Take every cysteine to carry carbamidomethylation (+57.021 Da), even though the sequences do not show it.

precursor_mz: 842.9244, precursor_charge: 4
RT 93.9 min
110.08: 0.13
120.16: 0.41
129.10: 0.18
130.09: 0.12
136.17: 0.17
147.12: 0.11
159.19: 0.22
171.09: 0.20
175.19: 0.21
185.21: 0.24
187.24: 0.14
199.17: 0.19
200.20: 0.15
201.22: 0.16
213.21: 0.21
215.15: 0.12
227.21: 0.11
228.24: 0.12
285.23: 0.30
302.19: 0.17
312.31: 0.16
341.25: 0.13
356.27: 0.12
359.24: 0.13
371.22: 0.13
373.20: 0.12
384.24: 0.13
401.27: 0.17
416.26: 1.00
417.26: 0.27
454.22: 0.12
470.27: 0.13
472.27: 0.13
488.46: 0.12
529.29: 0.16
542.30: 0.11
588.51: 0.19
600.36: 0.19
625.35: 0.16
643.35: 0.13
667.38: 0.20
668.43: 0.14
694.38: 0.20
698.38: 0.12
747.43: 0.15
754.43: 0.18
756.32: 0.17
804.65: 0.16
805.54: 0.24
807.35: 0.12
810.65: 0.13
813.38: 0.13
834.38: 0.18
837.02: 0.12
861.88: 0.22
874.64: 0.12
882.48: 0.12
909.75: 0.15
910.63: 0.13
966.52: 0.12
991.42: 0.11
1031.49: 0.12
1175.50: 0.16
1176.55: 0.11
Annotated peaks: 175.19 -> y1 +R; 359.24 -> y3 +AL; 416.26 -> y4 +G; 529.29 -> y5 +L; 600.36 -> y6 +A; 747.43 -> y7 +M(ox); 991.42 -> y9 +DE; 1031.49 -> y19^2; 171.09 -> b2 +GL; 285.23 -> b3 +N; 384.24 -> b4 +V; 810.65 -> b15^2; 874.64 -> b16^2 +Q; 341.25 -> y3-H2O; 756.32 -> b7-NH3; 356.27 -> a4; 110.08 -> immonium H; 120.16 -> immonium F; 417.26 -> y4 13C
Hits:
1) GLNVM(ox)QNLLTAHPDVQAVFAQNDEM(ox)ALGALR 0.90
Molecular formula: C144H234N42O47S2 | Mass error: +0.9 ppm | Share of listed intensity explained: 38% | Cleavages seen: 13 of 30 | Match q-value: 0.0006 | Measured neutral mass: 3367.668 Da

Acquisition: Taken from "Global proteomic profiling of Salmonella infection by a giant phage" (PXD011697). The material is from Salmonella phage SPN3US. Sample conditions: material: cells; medium: M9CA medium with glucose. Protein cleavage by trypsin. Instrument of acquisition: Orbitrap Fusion Lumos. Fragment masses are of low resolution, good to about 0.5 m/z.